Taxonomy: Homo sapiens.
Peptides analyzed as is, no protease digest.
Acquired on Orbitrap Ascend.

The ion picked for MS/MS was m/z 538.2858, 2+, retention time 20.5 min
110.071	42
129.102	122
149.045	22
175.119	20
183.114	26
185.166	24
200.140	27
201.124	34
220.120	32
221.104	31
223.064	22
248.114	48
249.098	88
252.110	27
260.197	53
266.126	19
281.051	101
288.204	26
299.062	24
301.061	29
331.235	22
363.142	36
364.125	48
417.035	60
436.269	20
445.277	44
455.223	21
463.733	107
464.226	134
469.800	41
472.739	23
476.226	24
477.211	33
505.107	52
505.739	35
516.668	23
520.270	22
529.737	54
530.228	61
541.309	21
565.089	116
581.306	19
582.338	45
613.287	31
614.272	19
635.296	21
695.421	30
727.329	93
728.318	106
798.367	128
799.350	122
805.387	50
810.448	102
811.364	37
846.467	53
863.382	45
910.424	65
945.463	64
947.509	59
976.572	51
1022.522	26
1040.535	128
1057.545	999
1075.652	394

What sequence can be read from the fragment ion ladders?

The 2+ precursor at m/z 538.2858 corresponds to a neutral mass of 1074.557 Da.

Starting from water plus a proton (19.018), the y series reads from the C-terminus:
y2 260.197: +241.179 = a mass that would fit K + L/I
y3 331.235: +71.038 = A
y4 445.277: +114.042 = N
y5 582.338: +137.061 = H
y6 695.421: +113.083 = L/I
y7 810.448: +115.027 = D
y8 947.509: +137.061 = H
Interval from the last y ion to the full peptide (MH+): 128.06 = Q

Sequence with mass gaps: QHDLHNA{241.179}. Leu and Ile weigh the same, so both are written L.

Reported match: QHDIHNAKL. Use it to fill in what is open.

- KL: calculated 241.179, observed 241.179
Its calculated mass is 1074.557 Da, and the precursor gives 1074.557.

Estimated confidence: 99%
What each peak is:
* 260.197 = y2
* 331.235 = y3
* 445.277 = y4
* 582.338 = y5
* 695.421 = y6
* 810.448 = y7
* 947.509 = y8
* 266.126 = b2
* 472.739 = b8^2
* 248.114 = b2-H2O
* 249.098 = b2-NH3
* 363.142 = b3-H2O
* 364.125 = b3-NH3
* 476.226 = b4-H2O
* 477.211 = b4-NH3
* 613.287 = b5-H2O
* 614.272 = b5-NH3
* 727.329 = b6-H2O
* 728.318 = b6-NH3
* 798.367 = b7-H2O
* 799.350 = b7-NH3
* 463.733 = b8-H2O^2
* 464.226 = b8-NH3^2
* 110.071 = imm H